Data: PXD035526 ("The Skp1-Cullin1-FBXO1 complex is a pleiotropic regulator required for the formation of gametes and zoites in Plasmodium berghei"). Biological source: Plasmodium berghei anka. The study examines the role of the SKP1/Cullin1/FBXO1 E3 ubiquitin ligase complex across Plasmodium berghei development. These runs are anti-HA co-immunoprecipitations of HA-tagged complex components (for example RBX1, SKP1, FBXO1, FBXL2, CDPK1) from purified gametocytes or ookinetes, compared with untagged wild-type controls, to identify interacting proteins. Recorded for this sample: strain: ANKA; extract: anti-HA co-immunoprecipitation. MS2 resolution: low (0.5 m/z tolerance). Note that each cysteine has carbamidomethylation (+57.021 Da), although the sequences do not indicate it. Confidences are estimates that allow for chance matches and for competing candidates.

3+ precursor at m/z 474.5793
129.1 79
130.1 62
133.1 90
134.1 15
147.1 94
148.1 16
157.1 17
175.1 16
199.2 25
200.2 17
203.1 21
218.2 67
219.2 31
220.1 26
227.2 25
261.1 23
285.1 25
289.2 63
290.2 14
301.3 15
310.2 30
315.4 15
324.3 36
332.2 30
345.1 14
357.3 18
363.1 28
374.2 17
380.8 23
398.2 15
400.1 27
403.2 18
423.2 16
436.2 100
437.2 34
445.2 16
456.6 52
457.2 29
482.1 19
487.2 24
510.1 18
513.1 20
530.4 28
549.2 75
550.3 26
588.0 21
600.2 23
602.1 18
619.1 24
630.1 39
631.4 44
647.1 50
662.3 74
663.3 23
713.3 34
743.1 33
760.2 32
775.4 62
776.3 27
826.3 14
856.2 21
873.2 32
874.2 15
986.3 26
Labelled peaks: 147.1 (y1 +K), 218.2 (y2 +A), 289.2 (y3 +A), 436.2 (y4 +F), 549.2 (y5 +I), 662.3 (y6 +I), 332.2 (y6++), 775.4 (y7 +L), 456.6 (y8++ +H), 530.4 (y9++ +F), 588.0 (y10++ +D), 631.4 (y11++ +S), 363.1 (b3 +CSD), 510.1 (b4 +F), 647.1 (b5 +H), 324.3 (b5++), 760.2 (b6 +L), 380.8 (b6++), 873.2 (b7 +I), 986.3 (b8 +I), 129.1 (y1-H2O), 133.1 (a1), 482.1 (a4), 550.3 (y5 isotope), 663.3 (y6 isotope), 776.3 (y7 isotope), 874.2 (b7 isotope)
Candidate sequences:
1. CSDFHLIIFAAK	0.99
PTMs: only the fixed ones
Precursor error: -0.9 ppm
Explained intensity: 59%
Cleavages seen: 11 of 11
Observed mass: 1420.716 Da
Residues whose order the peaks leave open: none